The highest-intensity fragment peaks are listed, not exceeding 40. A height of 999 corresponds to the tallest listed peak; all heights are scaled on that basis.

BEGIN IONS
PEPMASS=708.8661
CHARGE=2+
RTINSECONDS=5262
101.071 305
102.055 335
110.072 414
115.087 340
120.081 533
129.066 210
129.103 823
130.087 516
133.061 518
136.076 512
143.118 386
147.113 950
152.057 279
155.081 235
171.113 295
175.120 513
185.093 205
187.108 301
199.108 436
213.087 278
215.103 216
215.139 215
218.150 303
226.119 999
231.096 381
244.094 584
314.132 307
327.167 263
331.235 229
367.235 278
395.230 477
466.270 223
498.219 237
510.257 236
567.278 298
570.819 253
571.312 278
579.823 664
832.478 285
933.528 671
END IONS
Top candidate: EEPQTSVESVLAK
Est. probability: 99%
Calculated mass: 1415.7144 Da; Precursor mass error: +2.3 ppm; Share of listed intensity explained: 40%; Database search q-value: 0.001; From protein: Copine family protein 1 (cpna-1, H2KYS8); Organism: Caenorhabditis elegans; Measured neutral mass: 1415.718 Da
Fragment ions:
* 101.071 = imm. Q
* 102.055 = a1
* 129.103 = y1-H2O
* 130.087 = y1-NH3
* 147.113 = y1
* 218.150 = y2
* 231.096 = a2
* 327.167 = internal PQT
* 331.235 = y3
* 570.819 = y11-H2O++
* 571.312 = y11-NH3++
* 579.823 = y11++
* 832.478 = y8
* 933.528 = y9

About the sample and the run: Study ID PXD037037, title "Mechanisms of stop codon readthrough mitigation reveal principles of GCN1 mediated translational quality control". The study covers Caenorhabditis elegans and Homo sapiens. Cleavage enzyme: trypsin. Peptides were fragmented with HCD and the spectra were recorded on Q Exactive HF.